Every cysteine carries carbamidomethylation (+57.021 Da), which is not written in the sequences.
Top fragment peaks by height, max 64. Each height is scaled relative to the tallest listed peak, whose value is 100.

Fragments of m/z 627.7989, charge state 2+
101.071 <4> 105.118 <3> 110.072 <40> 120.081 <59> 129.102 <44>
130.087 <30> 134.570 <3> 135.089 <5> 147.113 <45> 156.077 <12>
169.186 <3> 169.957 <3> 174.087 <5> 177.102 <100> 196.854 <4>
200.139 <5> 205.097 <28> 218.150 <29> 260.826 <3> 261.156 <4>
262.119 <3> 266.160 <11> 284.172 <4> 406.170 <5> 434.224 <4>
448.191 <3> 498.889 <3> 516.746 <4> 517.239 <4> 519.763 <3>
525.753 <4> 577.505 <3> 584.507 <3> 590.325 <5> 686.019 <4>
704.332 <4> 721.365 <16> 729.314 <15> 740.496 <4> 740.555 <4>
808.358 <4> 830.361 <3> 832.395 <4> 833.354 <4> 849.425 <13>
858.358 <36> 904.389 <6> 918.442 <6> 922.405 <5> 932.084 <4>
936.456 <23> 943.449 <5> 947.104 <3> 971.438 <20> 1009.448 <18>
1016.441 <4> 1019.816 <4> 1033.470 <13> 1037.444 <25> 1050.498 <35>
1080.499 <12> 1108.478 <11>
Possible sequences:
- GFNSQMRSEAK (prob. 99%)
Mods: none
Monoisotopic mass: 1253.5823 Da
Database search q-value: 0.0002
Measured neutral mass: 1253.583 Da
Annotation: Q immonium = 101.07 | F immonium = 120.08 | y1-H2O = 129.10 | y1-NH3 = 130.09 | y1 = 147.11 | a2 = 177.10 | y2-H2O = 200.14 | b2 = 205.10 | y2 = 218.15 | internal FN = 262.12 | b4 = 406.17 | y4 = 434.22 | y9-H2O^2+ = 516.75 | y9-NH3^2+ = 517.24 | y9^2+ = 525.75 | y5 = 590.33 | y6-NH3 = 704.33 | y6 = 721.37 | y7-NH3 = 832.40 | y7 = 849.43 | y8-H2O = 918.44 | y8 = 936.46 | a9 = 1009.45 | y9-NH3 = 1033.47 | b9 = 1037.44 | y9 = 1050.50 | b10 = 1108.48

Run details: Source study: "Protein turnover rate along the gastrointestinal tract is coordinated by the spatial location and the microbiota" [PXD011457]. Sample organism: Mus musculus. Cleaved with trypsin. Acquired with HCD fragmentation.